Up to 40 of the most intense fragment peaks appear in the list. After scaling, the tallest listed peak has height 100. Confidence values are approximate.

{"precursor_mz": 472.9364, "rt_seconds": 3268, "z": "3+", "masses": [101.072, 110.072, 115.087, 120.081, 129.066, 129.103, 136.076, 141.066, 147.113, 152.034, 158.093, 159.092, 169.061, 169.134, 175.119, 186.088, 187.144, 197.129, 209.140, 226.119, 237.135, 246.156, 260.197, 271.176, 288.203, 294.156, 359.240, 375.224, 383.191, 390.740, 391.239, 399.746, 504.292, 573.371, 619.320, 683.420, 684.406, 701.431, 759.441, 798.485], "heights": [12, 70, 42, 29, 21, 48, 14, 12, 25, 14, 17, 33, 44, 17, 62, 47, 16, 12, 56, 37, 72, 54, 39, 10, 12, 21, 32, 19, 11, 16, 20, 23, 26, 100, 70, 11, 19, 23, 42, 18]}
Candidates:
* HVGPIDPQTLALR, probability 0.99
Mods: none
Elemental formula: C63H105N19O18
Monoisotopic mass: 1415.7885 Da
Mass error: -0.8 ppm
Bonds covered: 9 of 12
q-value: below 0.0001
From protein: Thiol:disulfide interchange protein DsbE (dsbE, Q1D7C2)
Protein positions: 155-167
Species: Myxococcus xanthus
Order taken from the database: H1-V2, P4-I5, T9-L10
Identified fragments: imm Q at 101.07; imm H at 110.07; y1-NH3+ at 158.09; y1+ at 175.12; a2+ at 209.14; int(PQ) at 226.12; b2+ at 237.14; y2-NH3+ at 271.18; y2+ at 288.20; b3+ at 294.16; y3+ at 359.24; int(GPID) at 383.19; y7-H2O++ at 390.74; y7++ at 399.75; b5+ at 504.29; y5+ at 573.37; b6+ at 619.32; y6-H2O+ at 683.42; y6-NH3+ at 684.41; y6+ at 701.43; y7+ at 798.49

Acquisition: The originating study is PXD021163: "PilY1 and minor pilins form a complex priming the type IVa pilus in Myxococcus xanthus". The material is from Myxococcus xanthus DK 1622. Sample conditions: strain: DK1622 derivative. The proteins underwent trypsin digestion. Mass spectrometer used: Q Exactive.